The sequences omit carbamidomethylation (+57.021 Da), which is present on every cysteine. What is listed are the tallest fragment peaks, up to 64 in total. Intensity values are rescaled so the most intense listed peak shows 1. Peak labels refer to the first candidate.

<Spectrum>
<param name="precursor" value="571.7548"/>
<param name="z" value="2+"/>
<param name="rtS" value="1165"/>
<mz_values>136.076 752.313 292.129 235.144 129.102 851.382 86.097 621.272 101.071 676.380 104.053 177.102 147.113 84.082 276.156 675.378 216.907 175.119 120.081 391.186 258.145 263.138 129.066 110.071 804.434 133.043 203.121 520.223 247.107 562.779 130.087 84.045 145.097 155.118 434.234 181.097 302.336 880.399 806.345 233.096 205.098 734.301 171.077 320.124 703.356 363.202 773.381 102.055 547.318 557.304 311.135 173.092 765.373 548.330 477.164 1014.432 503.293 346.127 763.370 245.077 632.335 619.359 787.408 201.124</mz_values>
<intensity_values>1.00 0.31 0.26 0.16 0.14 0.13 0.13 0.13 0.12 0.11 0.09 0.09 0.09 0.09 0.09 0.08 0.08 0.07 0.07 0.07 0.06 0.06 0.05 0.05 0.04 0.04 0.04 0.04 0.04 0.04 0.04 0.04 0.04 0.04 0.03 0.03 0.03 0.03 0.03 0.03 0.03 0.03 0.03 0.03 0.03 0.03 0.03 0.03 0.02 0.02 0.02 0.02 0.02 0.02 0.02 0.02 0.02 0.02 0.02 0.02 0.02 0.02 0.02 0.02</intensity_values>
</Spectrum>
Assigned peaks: 147.113 y1; 276.156 y2; 391.186 y3; 520.223 y4; 621.272 y5; 311.135 y5²⁺; 752.313 y6; 851.382 y7; 1014.432 y8; 129.066 b2; 292.129 b3; 129.102 y1-H2O; 130.087 y1-NH3; 258.145 y2-H2O; 734.301 y6-H2O; 101.071 a2; 233.096 int. MT; 235.144 int. YV-CO; 245.077 int. ED; 263.138 int. YV; 346.127 int. TED; 477.164 int. MTED; 84.045 imm E-H2O; 84.082 imm K-NH3; 102.055 imm E; 104.053 imm M; 136.076 imm Y
Suggested sequence: GAYVMTEDEK (0.99)
Modified residues: none
Molecular formula: C48H75N11O19S
Calculated mass: 1141.4961 Da
Precursor error: -1.0 ppm
Share of listed intensity explained: 67%
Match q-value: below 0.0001
Measured neutral mass: 1141.495 Da
Residues whose order the peaks leave open: G1-A2

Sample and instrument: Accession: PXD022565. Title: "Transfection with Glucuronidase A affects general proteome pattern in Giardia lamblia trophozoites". The sample comes from Giardia duodenalis assemblage B. Conditions of this sample: strain: WBC6; material: trophozoites; genotype: wild type (untransfected); medium: modified TYI-S-33. The protease here was trypsin. Fragmentation was carried out by HCD, with Q Exactive HF as the instrument.